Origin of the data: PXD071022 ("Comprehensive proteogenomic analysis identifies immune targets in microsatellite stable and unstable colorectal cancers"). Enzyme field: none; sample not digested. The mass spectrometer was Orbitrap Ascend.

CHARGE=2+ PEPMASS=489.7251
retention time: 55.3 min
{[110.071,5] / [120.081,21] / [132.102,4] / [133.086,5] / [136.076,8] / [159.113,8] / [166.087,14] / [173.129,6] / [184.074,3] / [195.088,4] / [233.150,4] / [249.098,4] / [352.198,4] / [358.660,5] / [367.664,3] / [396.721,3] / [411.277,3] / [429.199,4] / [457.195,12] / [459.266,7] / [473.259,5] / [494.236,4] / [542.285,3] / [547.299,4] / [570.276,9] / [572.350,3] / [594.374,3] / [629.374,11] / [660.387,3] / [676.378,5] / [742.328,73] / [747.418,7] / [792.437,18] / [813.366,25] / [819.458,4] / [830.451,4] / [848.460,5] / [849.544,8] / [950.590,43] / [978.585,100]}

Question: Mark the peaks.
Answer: 166.087: y(1) +F, 249.098: b(2) +(pyro)-QH, 457.195: b(4) +AH, 570.276: b(5) +L, 742.328: b(7) +GD, 813.366: b(8) +A, 429.199: a(4), 542.285: a(5), 110.071: imm(H), 120.081: imm(F)

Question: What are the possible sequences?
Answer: (pyro)-QHAHLGDAF
Confidence: 99%
Alternative assignments: none